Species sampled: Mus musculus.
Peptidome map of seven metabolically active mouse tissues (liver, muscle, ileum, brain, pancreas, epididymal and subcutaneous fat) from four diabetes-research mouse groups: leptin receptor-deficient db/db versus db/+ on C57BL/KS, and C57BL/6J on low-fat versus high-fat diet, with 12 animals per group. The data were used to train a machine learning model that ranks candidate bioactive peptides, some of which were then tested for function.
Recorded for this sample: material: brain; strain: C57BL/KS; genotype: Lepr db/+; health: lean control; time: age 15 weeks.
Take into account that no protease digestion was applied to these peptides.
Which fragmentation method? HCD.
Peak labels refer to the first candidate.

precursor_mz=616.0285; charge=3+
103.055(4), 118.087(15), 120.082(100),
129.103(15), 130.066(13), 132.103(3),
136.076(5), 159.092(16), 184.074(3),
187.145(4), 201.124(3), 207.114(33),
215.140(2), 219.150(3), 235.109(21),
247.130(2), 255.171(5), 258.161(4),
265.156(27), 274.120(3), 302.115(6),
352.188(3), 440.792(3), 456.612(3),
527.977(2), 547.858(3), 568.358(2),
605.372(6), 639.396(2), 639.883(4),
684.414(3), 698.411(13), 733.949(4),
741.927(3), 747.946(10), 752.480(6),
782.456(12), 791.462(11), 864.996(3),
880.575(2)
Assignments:
118.087 → y1
120.082 → immonium F
159.092 → immonium W
187.145 → internal-TI-CO
207.114 → internal-SF-CO
215.140 → internal-TI
235.109 → internal-SF
265.156 → y2
274.120 → internal-DW-CO
302.115 → internal-DW
352.188 → y3
440.792 → b8++
547.858 → b10++
568.358 → b5
605.372 → b11++
639.396 → b6
698.411 → b12++
747.946 → b13++
752.480 → b7
782.456 → b14-H2O++
791.462 → b14++
864.996 → b15++
880.575 → b8
Peptide: [Acetyl]-AGRKLALKTIDWVSFV
P(correct): 99%
Molecular formula: C87H140N22O22; Bond coverage: 10 of 15; Species: Mus musculus; Observed mass: 1845.064 Da; Order taken from the database: A1-L5, T9-I10